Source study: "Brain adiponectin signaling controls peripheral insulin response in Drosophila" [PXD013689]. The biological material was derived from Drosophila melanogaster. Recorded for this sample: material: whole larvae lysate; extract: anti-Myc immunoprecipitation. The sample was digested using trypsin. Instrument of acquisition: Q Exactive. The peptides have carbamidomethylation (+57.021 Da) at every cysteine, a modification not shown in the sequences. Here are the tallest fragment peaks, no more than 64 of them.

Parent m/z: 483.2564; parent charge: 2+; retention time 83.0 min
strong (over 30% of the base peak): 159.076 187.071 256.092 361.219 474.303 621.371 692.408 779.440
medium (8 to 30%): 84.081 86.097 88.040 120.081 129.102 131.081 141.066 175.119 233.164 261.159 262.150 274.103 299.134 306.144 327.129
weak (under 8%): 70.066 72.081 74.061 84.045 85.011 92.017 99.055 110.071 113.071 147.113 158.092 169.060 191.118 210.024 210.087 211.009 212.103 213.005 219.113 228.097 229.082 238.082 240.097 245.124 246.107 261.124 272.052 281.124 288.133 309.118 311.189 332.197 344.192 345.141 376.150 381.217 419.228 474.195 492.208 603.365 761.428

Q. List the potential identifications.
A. DASAFIVSR
How sure: 0.99

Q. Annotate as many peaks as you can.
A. a2 at 159.076; y5 at 621.371; y4 at 474.303; b2 at 187.071; y3 at 361.219; b3-H2O at 256.092; y7 at 779.440; y6 at 692.408; Imm-F at 120.081; b4-H2O at 327.129; b3 at 274.103; Imm-L/I at 86.097; y1 at 175.119; y2 at 262.150; a1 at 88.040; int. SAF at 306.144; int. FI-CO at 233.164; int. FI at 261.159; y2-NH3 at 245.124; y5++ at 311.189; b4 at 345.141; y7-H2O++ at 381.217; Imm-V at 72.081; a3 at 246.107; int. SAF-H2O at 288.133; y3-NH3 at 344.192; int. AF at 219.113; int. AFI at 332.197; int. AF-CO at 191.118; y1-NH3 at 158.092; y7-H2O at 761.428; b5 at 492.208; int. SAFI at 419.228; b5-H2O at 474.195; b2-H2O at 169.060; y5-H2O at 603.365